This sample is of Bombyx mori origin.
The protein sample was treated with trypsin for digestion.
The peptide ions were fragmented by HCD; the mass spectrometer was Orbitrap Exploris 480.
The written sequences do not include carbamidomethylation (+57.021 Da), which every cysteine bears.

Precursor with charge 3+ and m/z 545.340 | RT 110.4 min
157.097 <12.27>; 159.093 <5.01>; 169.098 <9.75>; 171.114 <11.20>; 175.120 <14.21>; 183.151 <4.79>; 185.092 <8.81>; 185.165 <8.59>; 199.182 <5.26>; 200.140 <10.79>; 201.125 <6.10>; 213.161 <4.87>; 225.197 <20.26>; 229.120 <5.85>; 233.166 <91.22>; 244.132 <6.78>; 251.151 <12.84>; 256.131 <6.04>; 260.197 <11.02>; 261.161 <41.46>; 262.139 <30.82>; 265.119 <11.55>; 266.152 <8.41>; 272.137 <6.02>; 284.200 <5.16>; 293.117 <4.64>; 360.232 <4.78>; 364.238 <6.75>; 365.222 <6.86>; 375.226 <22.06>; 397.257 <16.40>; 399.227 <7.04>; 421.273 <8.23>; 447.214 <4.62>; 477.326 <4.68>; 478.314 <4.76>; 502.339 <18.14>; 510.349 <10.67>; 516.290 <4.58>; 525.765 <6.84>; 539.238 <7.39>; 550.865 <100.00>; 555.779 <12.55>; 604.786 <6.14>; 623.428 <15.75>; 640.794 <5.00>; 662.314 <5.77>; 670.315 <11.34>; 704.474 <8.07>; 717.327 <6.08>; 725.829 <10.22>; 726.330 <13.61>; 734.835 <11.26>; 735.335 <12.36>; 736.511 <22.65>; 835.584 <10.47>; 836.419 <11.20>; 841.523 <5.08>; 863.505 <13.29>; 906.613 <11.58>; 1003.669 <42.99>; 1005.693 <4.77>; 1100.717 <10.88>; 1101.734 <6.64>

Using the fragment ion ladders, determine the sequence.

The precursor has m/z 545.340 and charge 3+, which gives a neutral mass of 1632.998 Da.

Reading the y ions from the C-terminus, with water plus a proton (19.018) as the start:
y2 260.197: +241.179 = a gap consistent with K + L/I
y3 397.257: +137.060 = H
y4 510.349: +113.092 = L/I
y5 623.428: +113.079 = L/I
y6 736.511: +113.083 = L/I
y7 835.584: +99.073 = V
y8 906.613: +71.029 = A
y9 1003.669: +97.056 = P
y10 1100.717: +97.048 = P
From the final y ion to the whole peptide (MH+): 533.29 = a stretch that the mass alone does not identify

Take a proton (1.007) as the start and read the b series from the N-terminus:
b2 261.161: +260.154 = a gap consistent with F + L/I
b3 360.232: +99.071 = V

Joining the ladders at b 360.232 and y 1100.717: 174.06 = a gap consistent with S + S

Partial sequence: [260.154]V[174.06]PPAVLLLH[241.179]. Read L as L or I.

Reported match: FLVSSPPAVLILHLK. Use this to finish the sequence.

260.154 = FL (calculated 260.152)
174.06 = SS (calculated 174.064)
241.179 = LK (calculated 241.179)
Peptide mass: 1632.997 Da (calculated).

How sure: secure
Fragment assignments:
int SP-CO	157.097
int PA	169.098
int AV	171.114
int SP	185.092
int LV-CO	185.165
int LV	213.161
a2	233.166
int LH	251.151
y2	260.197
b2	261.161
int PPA	266.152
int AVL	284.200
b3	360.232
int ILH	364.238
int PPAV	365.222
y3	397.257
y9++	502.339
y4	510.349
b5-H2O	516.290
y10++	550.865
y5	623.428
y6	736.511
y7	835.584
y8	906.613
y9	1003.669
y10	1100.717